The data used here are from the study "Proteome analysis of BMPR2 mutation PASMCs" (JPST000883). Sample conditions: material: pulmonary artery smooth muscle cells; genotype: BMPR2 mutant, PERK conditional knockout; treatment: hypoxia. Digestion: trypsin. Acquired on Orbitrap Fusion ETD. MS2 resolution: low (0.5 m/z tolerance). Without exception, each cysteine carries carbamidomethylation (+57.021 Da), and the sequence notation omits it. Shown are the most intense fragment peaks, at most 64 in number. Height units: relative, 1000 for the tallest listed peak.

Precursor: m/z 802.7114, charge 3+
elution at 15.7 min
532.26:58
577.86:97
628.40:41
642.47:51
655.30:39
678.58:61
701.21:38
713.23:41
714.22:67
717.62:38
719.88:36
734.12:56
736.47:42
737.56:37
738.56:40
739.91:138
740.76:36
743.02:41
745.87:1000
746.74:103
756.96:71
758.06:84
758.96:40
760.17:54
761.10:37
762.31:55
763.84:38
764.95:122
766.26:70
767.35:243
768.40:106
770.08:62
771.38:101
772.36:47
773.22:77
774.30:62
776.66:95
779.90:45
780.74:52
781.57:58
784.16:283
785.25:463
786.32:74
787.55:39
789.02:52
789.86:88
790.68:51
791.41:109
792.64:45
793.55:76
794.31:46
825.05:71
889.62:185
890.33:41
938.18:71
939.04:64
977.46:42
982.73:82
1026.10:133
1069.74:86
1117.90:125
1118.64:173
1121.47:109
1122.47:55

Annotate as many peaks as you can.
532.26 (y6) | 577.86 (y11++) | 767.35 (y14++ +HIE) | 889.62 (y16++ +ED) | 982.73 (y18++ +SV) | 1026.10 (y19++ +S) | 1069.74 (y20++ +S) | 1117.90 (y21++ +P) | 745.87 (y21+++) | 776.66 (b14++)

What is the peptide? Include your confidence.
1) GNPSSSVEDHIEYHGHKGSAAAR 99%

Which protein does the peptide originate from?
Cell migration-inducing and hyaluronan-binding protein (Cemip, Q8BI06), residues 276 to 298.

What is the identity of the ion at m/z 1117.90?
m/z 1117.90 is identified as y21++, representing the last 21 residues (PSSSVEDHIEYHGHKGSAAAR), charge 2+.

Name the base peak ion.
The peak at m/z 745.87 is the ion y21+++, which here means the last 21 residues (PSSSVEDHIEYHGHKGSAAAR), charge 3+.

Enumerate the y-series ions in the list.
y6, y11, y14, y16, y18, y19, y20 and y21.